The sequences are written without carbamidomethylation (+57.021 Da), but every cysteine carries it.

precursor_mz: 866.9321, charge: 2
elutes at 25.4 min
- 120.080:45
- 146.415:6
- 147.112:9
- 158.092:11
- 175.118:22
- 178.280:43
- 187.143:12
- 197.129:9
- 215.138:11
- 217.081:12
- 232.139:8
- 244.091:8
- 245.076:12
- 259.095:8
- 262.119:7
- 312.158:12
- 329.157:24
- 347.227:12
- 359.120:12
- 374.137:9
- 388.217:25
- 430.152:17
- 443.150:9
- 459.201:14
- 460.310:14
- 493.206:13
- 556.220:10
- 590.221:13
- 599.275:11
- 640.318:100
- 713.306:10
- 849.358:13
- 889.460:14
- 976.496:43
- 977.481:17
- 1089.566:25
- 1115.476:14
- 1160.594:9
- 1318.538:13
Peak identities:
mz,ion
147.112,y1 +K
347.227,y3 +TV
460.310,y4 +L
889.460,y8
976.496,y9 +S
1089.566,y10 +L
1160.594,y11 +A
215.138,b2 +LT
459.201,b4 +DE
197.129,b2-H2O
312.158,b3-H2O
556.220,b5-NH3
187.143,a2
359.120,int. DEN
430.152,int. DENA
Candidate: LTDENALSGNEELTVK, 0.99
Chemical formula: C72H121N19O30; Mass error: -1.7 ppm; Backbone bonds with an ion: 9 of 15; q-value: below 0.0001; Protein's organism: Homo sapiens; Observed mass: 1731.850 Da; Cleavage: one end was not made by the enzyme

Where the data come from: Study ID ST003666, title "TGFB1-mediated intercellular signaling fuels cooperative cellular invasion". The biological material was derived from Homo sapiens. The peptides result from digestion with trypsin. MS2 spectra: HCD, acquired on Thermo Orbitrap Fusion Lumos Tribrid.